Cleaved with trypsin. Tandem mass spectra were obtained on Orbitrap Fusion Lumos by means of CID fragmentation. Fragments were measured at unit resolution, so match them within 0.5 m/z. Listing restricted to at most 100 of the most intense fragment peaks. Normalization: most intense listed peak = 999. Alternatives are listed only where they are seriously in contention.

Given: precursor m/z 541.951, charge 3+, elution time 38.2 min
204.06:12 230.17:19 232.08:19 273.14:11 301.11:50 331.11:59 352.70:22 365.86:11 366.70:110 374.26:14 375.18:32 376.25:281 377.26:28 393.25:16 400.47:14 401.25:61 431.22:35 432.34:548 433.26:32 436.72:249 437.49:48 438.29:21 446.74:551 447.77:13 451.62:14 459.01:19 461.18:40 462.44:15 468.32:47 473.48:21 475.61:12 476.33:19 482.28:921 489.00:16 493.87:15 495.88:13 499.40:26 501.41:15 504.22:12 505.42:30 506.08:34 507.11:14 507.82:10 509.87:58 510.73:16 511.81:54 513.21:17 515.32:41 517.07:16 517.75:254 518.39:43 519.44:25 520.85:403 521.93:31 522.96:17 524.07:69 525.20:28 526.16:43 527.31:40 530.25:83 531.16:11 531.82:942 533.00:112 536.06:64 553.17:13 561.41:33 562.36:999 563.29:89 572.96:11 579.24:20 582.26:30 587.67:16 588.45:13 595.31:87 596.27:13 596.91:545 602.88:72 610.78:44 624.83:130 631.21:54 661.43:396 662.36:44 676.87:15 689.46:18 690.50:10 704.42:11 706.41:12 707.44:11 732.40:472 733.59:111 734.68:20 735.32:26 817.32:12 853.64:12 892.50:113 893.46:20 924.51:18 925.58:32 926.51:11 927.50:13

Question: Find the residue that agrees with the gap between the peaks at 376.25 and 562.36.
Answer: The match is tryptophan (W): gap 186.11, residue mass 186.08.

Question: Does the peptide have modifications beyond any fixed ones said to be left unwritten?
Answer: Yes. Modification list: a TMT 6/10/11-plex tag on the N-terminus, carbamidomethylation on C5 and a TMT 6/10/11-plex tag on K9.

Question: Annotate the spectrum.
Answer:
562.36  y2
531.82  b7 2+
482.28  b6 2+
446.74  y5 2+ or b5 2+
432.34  b2
596.91  y7 2+
732.40  b4 or y4
661.43  y3
376.25  y1
436.72  y8 3+
624.83  b8 2+
892.50  y5
366.70  b4 2+ or y4 2+
563.29  y2 isotope
595.31  b3
662.36  y3 isotope
515.32  y6 2+
433.26  b2 isotope
377.26  y1 isotope
893.46  y5 isotope
596.27  b3 isotope

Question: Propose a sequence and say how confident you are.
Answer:
* [TMT6plex]-SDYHC[Carbamidomethyl]AVWK[TMT6plex] | very strong, 99%

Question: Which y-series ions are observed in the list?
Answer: y1, y2, y3, y5, y6, y7 and y8.